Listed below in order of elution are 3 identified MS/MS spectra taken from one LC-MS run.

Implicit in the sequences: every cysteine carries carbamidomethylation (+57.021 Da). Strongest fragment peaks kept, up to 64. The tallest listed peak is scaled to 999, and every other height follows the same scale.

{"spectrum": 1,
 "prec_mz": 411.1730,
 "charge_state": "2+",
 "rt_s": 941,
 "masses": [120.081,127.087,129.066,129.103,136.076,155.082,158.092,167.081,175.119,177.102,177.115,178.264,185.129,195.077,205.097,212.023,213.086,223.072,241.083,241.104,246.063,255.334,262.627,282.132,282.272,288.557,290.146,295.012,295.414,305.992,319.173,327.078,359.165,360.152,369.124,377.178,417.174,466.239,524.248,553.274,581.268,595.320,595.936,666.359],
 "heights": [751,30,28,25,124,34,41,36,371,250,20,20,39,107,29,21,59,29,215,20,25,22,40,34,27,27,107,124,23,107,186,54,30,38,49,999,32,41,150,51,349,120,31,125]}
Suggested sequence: [Gln->pyro-Glu]-QEGFSDR, probability 90%
Ions assigned:
120.08 → Imm-F
158.09 → y1-17
175.12 → y1
177.10 → internal GF-28
205.10 → internal GF
213.09 → a2
223.07 → b2-18
241.08 → b2
262.63 → y4^2+
282.13 → y5-18^2+
290.15 → y2
359.17 → y3-18
360.15 → y3-17
377.18 → y3
524.25 → y4
581.27 → y5

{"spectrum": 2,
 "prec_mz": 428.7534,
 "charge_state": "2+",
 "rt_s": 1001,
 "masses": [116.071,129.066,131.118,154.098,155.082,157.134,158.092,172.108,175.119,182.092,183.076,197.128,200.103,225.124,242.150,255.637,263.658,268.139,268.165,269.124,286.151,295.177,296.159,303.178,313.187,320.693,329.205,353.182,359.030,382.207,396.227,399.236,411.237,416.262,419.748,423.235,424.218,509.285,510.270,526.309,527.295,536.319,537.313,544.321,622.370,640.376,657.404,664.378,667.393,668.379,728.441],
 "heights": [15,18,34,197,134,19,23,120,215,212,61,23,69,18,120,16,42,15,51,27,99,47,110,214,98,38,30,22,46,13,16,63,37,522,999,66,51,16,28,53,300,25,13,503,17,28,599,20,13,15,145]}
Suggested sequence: QALQLQR, probability 99%
Ions assigned:
158.09 → y1-17
172.11 → a2
175.12 → y1
182.09 → b2-18
183.08 → b2-17
200.10 → b2
242.15 → internal LQ
286.15 → y2-17
295.18 → b3-18
296.16 → b3-17
303.18 → y2
313.19 → b3
320.69 → y5-17^2+
329.21 → y5^2+
399.24 → y3-17
416.26 → y3
419.75 → precursor-18^2+
423.24 → b4-18
424.22 → b4-17
526.31 → y4-18
527.30 → y4-17
536.32 → b5-18
544.32 → y4
640.38 → y5-17
657.40 → y5
664.38 → b6-18
728.44 → y6

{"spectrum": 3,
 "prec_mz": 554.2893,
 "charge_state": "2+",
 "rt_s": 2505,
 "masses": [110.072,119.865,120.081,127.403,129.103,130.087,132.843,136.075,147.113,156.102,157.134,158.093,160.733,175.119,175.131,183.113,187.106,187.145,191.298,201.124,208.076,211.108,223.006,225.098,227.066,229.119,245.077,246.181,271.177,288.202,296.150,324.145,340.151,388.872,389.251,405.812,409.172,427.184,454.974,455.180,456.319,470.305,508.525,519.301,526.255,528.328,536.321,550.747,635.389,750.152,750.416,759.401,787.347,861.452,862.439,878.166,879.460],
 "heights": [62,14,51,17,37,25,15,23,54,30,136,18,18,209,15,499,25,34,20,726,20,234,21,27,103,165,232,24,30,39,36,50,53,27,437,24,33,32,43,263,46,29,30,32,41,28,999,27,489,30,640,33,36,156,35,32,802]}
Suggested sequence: EVEN[Deamidated]VFTIR, probability 99%
Ions assigned:
120.08 → Imm-F
158.09 → y1-17
175.12 → y1
201.12 → a2
211.11 → b2-18
227.07 → internal EN[Deamidated]-18
229.12 → b2
245.08 → internal EN[Deamidated]
271.18 → y2-17
288.20 → y2
340.15 → b3-18
389.25 → y3
455.18 → b4-18
536.32 → y4
635.39 → y5
750.42 → y6
861.45 → y7-18
862.44 → y7-17
879.46 → y7

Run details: organism=Homo sapiens. Enzymatic digestion was performed using trypsin. Fragment ions were generated by HCD.